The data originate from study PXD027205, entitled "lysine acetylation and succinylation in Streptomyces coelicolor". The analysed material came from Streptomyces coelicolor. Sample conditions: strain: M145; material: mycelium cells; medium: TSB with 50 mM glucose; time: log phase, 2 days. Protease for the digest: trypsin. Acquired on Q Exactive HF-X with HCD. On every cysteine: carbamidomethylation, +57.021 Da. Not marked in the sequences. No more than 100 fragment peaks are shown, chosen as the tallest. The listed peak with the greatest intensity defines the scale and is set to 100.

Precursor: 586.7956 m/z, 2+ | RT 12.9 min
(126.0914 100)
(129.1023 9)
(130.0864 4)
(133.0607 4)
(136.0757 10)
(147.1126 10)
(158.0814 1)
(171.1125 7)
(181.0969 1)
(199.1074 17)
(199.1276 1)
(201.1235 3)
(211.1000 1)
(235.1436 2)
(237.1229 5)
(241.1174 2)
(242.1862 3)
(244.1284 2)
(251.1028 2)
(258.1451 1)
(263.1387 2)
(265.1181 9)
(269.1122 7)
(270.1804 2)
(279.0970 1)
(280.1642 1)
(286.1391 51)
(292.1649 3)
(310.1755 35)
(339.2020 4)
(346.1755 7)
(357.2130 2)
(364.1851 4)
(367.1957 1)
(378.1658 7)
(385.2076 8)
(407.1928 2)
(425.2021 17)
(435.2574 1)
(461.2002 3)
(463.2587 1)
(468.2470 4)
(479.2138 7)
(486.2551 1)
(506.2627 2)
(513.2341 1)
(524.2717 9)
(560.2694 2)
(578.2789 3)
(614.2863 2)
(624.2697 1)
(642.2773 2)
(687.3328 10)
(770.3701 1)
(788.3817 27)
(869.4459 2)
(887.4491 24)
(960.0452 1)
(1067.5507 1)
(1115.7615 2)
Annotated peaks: 147.1126 = y1; 310.1755 = y2; 425.2021 = y3; 524.2717 = y4; 687.3328 = y5; 788.3817 = y6; 887.4491 = y7; 286.1391 = b2; 385.2076 = b3; 486.2551 = b4; 129.1023 = y1-H2O; 130.0864 = y1-NH3; 292.1649 = y2-H2O; 407.1928 = y3-H2O; 506.2627 = y4-H2O; 770.3701 = y6-H2O; 869.4459 = y7-H2O; 269.1122 = b2-NH3; 367.1957 = b3-H2O; 468.2470 = b4-H2O; 258.1451 = a2; 357.2130 = a3; 578.2789 = p-NH3²⁺; 201.1235 = internal-VT; 235.1436 = internal-YV-CO; 237.1229 = internal-TY-CO; 242.1862 = internal-K[Acetyl]V-CO; 251.1028 = internal-DY-CO; 263.1387 = internal-YV; 265.1181 = internal-TY; 270.1804 = internal-K[Acetyl]V; 279.0970 = internal-DY; 346.1755 = internal-VTY-H2O; 364.1851 = internal-VTY; 378.1658 = internal-YVD; 479.2138 = internal-TYVD; 126.0914 = immonium K(ac)-NH3; 136.0757 = immonium Y
Assignment: DK[Acetyl]VTYVDYK, 0.99
Mods: acetylation on K2
Formula: C54H81N11O18
Calculated monoisotopic mass: 1171.5761 Da
Error: +0.5 ppm
Bond coverage: 7 of 8
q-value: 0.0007
Stretches of unproven order: D1-K2